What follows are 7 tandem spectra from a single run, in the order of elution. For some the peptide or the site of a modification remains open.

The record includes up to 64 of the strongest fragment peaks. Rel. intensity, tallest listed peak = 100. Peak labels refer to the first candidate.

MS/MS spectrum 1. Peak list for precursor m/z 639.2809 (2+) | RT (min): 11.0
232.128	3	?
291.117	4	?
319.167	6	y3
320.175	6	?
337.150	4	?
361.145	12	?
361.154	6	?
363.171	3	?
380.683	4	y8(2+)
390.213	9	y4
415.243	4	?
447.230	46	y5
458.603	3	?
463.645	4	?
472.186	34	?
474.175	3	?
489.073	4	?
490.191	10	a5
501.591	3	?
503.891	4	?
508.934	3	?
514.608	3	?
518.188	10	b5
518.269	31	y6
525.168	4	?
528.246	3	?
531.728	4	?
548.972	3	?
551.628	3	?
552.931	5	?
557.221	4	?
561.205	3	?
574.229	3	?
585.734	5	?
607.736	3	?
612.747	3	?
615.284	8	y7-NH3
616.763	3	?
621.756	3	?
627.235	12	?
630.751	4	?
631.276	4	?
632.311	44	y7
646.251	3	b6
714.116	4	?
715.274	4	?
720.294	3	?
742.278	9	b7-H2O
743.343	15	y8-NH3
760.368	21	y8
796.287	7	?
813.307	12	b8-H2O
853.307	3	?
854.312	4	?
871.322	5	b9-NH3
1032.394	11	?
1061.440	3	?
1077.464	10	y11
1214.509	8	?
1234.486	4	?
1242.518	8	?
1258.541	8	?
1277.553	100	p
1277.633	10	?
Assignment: EAD[Dehydrated]GYQNAGASGR
Probability: 80%
Runners-up: E[Dehydrated]ADGYQNAGASGR - 10%
The site of the modification is ambiguous.

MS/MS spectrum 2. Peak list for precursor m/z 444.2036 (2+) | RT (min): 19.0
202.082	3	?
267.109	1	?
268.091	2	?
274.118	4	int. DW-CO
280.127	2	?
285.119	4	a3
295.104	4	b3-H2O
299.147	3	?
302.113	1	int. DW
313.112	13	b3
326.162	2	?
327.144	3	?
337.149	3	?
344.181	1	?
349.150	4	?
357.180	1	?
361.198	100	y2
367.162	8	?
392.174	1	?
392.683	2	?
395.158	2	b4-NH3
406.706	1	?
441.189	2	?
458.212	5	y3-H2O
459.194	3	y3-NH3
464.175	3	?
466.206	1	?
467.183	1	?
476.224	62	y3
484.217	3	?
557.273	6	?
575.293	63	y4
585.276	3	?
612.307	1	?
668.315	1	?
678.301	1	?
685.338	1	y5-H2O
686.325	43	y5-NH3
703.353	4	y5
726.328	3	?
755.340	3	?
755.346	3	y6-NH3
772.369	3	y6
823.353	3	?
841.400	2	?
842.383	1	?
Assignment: DS[Dehydrated]QVDWR
Probability: 85%
Runners-up: none found

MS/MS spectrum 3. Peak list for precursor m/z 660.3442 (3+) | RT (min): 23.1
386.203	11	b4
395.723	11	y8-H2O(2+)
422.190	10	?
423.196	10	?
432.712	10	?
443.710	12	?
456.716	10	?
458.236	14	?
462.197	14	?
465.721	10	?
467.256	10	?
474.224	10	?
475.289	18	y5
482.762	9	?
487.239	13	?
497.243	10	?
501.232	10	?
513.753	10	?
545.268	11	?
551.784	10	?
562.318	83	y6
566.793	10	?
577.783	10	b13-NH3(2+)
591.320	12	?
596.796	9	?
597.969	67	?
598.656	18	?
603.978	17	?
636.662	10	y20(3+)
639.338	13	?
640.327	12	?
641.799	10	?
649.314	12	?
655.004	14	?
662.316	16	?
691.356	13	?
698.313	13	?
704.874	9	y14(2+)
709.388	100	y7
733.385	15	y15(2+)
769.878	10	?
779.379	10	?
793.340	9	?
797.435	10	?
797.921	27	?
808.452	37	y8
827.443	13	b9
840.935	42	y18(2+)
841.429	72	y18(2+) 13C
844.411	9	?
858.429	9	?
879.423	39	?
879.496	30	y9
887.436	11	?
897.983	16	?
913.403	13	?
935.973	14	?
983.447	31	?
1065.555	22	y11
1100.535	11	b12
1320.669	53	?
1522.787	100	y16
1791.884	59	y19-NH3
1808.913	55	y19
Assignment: AVQSAGGK[Carbamidomethyl]ASGEAVFSTGVAK
Probability: 70%
Runners-up: none found

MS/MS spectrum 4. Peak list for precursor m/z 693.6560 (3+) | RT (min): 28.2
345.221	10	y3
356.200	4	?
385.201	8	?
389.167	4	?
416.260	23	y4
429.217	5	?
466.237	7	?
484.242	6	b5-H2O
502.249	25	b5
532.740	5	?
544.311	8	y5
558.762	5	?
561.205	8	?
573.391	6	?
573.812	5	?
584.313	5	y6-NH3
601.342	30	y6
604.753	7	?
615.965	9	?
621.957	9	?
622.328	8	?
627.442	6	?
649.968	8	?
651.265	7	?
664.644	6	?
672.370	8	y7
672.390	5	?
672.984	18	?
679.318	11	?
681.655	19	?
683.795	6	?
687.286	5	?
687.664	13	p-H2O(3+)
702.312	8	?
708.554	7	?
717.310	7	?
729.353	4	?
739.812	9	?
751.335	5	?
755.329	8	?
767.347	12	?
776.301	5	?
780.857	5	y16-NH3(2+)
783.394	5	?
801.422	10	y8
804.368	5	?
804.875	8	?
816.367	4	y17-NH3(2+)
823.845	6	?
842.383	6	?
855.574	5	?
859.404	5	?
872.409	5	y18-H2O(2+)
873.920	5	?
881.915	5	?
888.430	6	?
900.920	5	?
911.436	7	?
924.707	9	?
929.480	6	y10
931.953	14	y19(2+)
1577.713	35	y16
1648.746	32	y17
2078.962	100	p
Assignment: TDTIAPEATPEGAEAGQAGIR with an aluminium ion in place of three protons (+23.958 Da) (unlocalised)
Probability: 90%
Runners-up: none found

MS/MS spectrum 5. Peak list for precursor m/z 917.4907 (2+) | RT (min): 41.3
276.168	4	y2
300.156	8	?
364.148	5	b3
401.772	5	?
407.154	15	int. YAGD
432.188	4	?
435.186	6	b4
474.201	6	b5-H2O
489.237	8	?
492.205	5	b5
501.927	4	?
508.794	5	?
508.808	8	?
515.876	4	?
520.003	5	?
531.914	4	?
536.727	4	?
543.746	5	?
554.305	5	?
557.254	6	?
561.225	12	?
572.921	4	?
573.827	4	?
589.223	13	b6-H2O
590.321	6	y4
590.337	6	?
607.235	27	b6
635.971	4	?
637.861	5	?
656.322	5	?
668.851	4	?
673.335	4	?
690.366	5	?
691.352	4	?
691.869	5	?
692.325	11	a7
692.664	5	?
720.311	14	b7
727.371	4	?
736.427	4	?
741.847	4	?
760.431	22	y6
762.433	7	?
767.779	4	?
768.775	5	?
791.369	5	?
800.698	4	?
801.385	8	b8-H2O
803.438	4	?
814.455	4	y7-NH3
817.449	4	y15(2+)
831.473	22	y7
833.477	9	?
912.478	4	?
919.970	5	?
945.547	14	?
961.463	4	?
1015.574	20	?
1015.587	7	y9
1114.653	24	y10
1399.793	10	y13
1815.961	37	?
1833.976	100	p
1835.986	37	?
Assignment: EAYAGDIVALAGLK[Carbamidomethyl]ETR
Probability: 70%
Runners-up: none found

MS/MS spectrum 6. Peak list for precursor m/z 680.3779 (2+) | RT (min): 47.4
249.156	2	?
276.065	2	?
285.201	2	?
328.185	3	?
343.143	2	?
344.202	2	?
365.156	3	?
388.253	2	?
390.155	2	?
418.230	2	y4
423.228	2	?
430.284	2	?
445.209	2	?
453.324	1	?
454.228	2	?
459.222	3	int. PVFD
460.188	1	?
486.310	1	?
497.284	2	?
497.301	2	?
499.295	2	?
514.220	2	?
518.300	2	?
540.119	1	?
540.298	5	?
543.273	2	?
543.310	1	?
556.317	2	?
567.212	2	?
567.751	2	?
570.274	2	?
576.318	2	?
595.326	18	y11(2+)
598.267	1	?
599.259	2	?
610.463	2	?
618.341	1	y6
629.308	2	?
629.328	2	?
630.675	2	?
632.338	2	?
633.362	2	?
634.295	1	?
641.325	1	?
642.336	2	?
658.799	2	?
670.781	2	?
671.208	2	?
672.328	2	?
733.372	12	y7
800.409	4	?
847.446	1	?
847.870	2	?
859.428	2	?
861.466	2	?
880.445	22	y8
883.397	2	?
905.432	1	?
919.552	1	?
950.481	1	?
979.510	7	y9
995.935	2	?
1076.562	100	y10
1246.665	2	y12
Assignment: IGLPVFDTVAEAK
Probability: 99%
Runners-up: none found

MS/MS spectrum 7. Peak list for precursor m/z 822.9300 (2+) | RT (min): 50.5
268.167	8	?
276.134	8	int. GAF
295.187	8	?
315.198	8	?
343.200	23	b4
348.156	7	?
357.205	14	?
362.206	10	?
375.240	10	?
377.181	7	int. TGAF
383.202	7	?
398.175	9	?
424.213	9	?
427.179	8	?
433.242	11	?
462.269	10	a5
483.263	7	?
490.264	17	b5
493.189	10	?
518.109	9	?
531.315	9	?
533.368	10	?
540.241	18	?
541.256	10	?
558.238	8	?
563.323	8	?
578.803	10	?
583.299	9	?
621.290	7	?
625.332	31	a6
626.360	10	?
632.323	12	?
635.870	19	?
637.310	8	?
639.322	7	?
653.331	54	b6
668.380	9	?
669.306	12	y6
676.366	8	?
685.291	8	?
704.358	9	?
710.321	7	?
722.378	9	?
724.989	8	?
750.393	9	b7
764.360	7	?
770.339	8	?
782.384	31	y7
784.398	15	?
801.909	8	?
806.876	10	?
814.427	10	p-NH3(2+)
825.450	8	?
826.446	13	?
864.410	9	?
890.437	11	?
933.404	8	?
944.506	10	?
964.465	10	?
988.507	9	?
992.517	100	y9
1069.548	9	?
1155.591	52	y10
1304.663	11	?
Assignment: LTGAFYPILC[Carbamidomethyl]GSAFK
Probability: 85%
Runners-up: none found

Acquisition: The material is from Caulobacter vibrioides NA1000. Experimental condition: strain: NA1000; medium: PYE. For digestion, trypsin was used. Instrument used: timsTOF Pro.